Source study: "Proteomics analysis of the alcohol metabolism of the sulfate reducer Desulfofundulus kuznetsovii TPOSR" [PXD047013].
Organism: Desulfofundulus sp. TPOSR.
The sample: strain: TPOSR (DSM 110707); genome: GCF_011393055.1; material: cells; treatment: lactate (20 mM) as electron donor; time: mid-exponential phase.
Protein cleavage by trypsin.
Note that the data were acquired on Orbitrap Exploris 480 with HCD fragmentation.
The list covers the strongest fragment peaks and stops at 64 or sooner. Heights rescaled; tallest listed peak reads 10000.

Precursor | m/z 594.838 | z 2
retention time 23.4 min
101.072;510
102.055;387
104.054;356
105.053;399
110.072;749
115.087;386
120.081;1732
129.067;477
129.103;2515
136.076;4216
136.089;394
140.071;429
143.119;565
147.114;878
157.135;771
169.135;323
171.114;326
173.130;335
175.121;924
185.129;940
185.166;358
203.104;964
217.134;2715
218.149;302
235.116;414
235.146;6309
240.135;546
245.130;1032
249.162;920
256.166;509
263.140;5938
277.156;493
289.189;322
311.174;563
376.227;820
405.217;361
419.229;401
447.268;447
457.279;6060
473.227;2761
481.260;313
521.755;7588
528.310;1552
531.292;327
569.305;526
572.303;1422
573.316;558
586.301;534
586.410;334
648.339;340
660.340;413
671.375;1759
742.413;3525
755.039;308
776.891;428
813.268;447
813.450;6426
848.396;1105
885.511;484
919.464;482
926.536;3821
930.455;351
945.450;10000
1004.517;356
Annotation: 129.103 y_1-H2O+ | 136.076 imm(Y) | 143.119 int(AV-CO) | 147.114 y_1+ | 157.135 int(IA-CO) | 171.114 int(AV) | 185.129 int(IA) | 218.149 y_2+ | 235.146 a_2+ | 240.135 int(PAA) | 245.130 b_2-H2O+ | 249.162 int(YI-CO) | 256.166 int(IAA) | 263.140 b_2+ | 277.156 int(YI) | 289.189 y_3+ | 311.174 int(PAAA) | 376.227 b_3+ | 419.229 int(YIAA) | 457.279 y_5+ | 572.303 y_6+ | 671.375 y_7+ | 742.413 y_8+ | 813.450 y_9+ | 926.536 y_10+
Proposed peptide: VYIAAVDPAAAK - 99%
Mods: none
From protein: Polyribonucleotide nucleotidyltransferase (pnp, A0A1M6B5I4)
Order not fixed by the main ion series: V1-Y2, P8-A9